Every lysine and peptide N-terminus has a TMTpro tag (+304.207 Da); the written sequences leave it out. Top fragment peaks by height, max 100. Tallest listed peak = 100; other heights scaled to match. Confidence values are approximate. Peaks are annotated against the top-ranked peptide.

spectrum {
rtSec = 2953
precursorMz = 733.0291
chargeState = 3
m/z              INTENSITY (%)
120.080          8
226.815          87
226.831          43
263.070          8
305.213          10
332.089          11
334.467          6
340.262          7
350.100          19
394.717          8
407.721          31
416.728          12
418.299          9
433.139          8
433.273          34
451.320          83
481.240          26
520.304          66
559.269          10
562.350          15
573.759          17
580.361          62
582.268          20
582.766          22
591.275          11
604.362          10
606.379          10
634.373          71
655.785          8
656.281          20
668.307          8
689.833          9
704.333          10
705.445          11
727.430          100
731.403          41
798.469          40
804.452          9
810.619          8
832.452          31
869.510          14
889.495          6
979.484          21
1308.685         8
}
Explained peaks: 451.320 [y1 +K] | 580.361 [y2 +E] | 727.430 [y3 +F] | 798.469 [y4 +A] | 869.510 [y5 +A] | 433.273 [b1 +Q] | 520.304 [b2 +S] | 731.403 [b4 +PN] | 832.452 [b5 +T] | 979.484 [b6 +M(+15.99)] | 562.350 [y2-H2O] | 804.452 [a5] | 263.070 [int. DM(+15.99)] | 332.089 [int. M(+15.99)SD-H2O] | 350.100 [int. M(+15.99)SD] | 120.080 [F immonium] | 305.213 [whole tag]
Suggested sequence: QSPNTM(+15.99)SDM(+15.99)AAFEK
Chance of being right: 99%
Modified residues: oxidation on M6 and oxidation on M9
Elemental formula: C80[13C]14H151N19[15N]4O32S2
Backbone bonds with an ion: 10 of 13
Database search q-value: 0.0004
Observed mass: 2196.065 Da

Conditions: Protease: trypsin. Mass spectrometer used: Orbitrap Fusion Lumos.